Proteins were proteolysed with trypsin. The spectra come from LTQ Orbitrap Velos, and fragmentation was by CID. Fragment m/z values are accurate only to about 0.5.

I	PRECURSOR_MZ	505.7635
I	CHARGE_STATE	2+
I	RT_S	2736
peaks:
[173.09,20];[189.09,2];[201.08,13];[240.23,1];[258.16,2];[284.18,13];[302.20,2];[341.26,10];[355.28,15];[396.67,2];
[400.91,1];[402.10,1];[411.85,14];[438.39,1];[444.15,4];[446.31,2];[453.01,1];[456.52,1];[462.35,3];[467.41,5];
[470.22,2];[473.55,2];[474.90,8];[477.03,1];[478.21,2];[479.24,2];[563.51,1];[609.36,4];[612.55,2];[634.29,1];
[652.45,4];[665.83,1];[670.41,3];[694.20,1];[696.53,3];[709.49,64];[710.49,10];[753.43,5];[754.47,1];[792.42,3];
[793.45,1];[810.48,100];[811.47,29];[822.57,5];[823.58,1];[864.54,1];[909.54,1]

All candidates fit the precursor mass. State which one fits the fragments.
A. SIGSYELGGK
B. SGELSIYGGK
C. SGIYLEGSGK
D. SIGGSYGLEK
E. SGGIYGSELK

Answer: D
The number of matched b and y ions is 6 for A, 2 for B, 5 for C, 10 for D and 4 for E.

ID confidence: 0.99
Ions assigned:
* 173.09 = a2
* 201.08 = b2
* 446.31 = y4
* 462.35 = y9++
* 609.36 = y5
* 696.53 = y6
* 753.43 = y7
* 754.47 = y7 13C
* 792.42 = y8-H2O
* 810.48 = y8
* 811.47 = y8 13C